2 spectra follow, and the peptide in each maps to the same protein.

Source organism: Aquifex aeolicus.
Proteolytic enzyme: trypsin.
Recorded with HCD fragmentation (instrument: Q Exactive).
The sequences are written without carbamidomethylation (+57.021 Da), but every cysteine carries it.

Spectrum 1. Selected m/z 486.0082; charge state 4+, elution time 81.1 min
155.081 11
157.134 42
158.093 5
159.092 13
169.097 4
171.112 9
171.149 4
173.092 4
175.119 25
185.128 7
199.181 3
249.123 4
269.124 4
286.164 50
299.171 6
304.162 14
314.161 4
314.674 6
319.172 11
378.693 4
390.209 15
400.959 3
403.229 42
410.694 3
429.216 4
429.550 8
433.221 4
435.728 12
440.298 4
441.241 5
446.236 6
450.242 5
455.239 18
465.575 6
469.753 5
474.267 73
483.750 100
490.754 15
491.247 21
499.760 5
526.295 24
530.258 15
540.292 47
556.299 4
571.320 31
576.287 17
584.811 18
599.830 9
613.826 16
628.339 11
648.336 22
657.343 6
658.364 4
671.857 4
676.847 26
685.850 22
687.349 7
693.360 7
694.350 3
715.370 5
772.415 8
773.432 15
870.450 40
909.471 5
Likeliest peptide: RVIACATHGIFSGPAVER (very high, 99%)
Fragment assignments:
ion	m/z
GP internal	155.081
IA-CO internal	157.134
y1-NH3	158.093
PA internal	169.097
GI internal	171.112
AT internal	173.092
y1	175.119
IA internal	185.128
y5 2+	286.164
y2	304.162
y6 2+	314.674
y3	403.229
b4	440.298
b8-H2O 2+	446.236
b8 2+	455.239
y4	474.267
b9 2+	483.750
b10 2+	540.292
y5	571.320
b11 2+	613.826
y6	628.339
b12-H2O 2+	648.336
b12 2+	657.343
b13-H2O 2+	676.847
b13 2+	685.850
y7	715.370
b7	772.415
b8	909.471

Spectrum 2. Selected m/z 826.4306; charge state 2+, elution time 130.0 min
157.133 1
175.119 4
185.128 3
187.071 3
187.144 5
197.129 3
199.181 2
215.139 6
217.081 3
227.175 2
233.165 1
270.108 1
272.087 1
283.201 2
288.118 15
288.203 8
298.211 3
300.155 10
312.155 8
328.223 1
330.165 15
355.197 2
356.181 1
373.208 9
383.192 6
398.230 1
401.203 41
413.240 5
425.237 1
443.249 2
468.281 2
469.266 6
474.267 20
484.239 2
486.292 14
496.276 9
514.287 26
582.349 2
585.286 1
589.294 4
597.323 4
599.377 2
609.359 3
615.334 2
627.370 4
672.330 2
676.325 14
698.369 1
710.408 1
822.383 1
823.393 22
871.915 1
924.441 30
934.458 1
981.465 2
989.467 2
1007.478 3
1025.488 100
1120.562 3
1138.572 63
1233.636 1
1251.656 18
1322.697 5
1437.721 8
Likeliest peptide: LTDALITTFSDGEIR (very high, 99%)
Fragment assignments:
ion	m/z
AL-CO internal	157.133
y1	175.119
AL internal	185.128
DA internal	187.071
a2	187.144
b2-H2O	197.129
LI-CO internal	199.181
b2	215.139
TD internal	217.081
LI internal	227.175
TDA-H2O internal	270.108
TDA internal	288.118
y2	288.203
ALI internal	298.211
DAL internal	300.155
b3-H2O	312.155
LIT internal	328.223
b3	330.165
a4	373.208
b4-H2O	383.192
b4	401.203
DALI internal	413.240
y4	474.267
a5	486.292
b5-H2O	496.276
b5	514.287
y5	589.294
a6	599.377
b6-H2O	609.359
b6	627.370
y6	676.325
b7-H2O	710.408
y7	823.393
y8	924.441
y9-H2O	1007.478
y9	1025.488
y10-H2O	1120.562
y10	1138.572
y11-H2O	1233.636
y11	1251.656
y12	1322.697
y13	1437.721

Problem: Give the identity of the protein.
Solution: Ribose-phosphate pyrophosphokinase (prs, O67556).

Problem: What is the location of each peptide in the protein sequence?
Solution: LTDALITTFSDGEIR (27-41), RVIACATHGIFSGPAVER (242-259).

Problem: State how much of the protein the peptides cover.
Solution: The sequence coverage is 33 of 311 residues, equal to 11%.